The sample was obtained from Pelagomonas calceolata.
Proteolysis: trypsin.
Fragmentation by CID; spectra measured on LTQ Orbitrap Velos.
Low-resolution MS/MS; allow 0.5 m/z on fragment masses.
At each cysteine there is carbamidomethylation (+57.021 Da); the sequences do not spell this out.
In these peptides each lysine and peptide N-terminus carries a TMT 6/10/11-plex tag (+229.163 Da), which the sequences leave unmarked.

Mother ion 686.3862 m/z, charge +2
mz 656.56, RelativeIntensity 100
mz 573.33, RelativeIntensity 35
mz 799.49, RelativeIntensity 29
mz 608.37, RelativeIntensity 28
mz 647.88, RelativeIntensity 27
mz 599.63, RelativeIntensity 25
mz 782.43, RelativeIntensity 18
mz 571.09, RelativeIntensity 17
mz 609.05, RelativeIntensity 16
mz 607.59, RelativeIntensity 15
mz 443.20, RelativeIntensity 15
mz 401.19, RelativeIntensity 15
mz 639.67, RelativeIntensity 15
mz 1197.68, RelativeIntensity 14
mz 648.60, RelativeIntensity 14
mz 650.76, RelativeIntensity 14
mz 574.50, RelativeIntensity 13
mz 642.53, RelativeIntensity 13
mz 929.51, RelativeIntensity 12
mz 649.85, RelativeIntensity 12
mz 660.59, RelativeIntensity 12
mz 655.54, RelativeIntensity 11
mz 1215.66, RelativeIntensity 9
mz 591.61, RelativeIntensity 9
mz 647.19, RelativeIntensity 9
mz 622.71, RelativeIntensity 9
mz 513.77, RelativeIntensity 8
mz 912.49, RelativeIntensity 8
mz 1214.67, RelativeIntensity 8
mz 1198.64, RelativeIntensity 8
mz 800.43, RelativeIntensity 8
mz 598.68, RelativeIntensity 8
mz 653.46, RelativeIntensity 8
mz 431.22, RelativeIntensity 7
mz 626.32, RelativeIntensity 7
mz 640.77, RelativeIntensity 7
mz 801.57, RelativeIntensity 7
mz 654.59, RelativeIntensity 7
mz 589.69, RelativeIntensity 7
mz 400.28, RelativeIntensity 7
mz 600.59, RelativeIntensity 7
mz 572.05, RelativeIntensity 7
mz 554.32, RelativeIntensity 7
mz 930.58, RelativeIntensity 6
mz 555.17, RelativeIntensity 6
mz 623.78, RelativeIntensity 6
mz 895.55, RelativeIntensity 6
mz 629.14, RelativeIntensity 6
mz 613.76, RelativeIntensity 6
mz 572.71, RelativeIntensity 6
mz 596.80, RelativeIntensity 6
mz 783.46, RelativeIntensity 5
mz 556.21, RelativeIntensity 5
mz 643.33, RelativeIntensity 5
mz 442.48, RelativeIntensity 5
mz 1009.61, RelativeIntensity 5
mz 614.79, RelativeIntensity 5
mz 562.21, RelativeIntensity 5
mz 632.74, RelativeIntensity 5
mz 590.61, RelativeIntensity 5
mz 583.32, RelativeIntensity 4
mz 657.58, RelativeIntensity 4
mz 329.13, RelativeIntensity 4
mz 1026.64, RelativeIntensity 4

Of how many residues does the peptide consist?
The peptide is 10 residues long.

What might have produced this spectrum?
- GRQVEINNGR (0.99)

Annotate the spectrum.
y5+ 573.33; b5+ 799.49; b5-NH3+ 782.43; b8++ 571.09; y4-NH3+ or b2+ 443.20; y7++ 401.19; b9+ 1197.68; y5+ iso1 574.50; a4+ 642.53; y8+ 929.51; b7++ 513.77; b6+ or y8-NH3+ 912.49; b9+ iso1 1198.64; b5+ iso1 800.43; b4-NH3+ 653.46; b3-NH3+ 554.32; y8+ iso1 930.58; b6-NH3+ 895.55; b7-NH3+ 1009.61; y3-NH3+ 329.13; b7+ 1026.64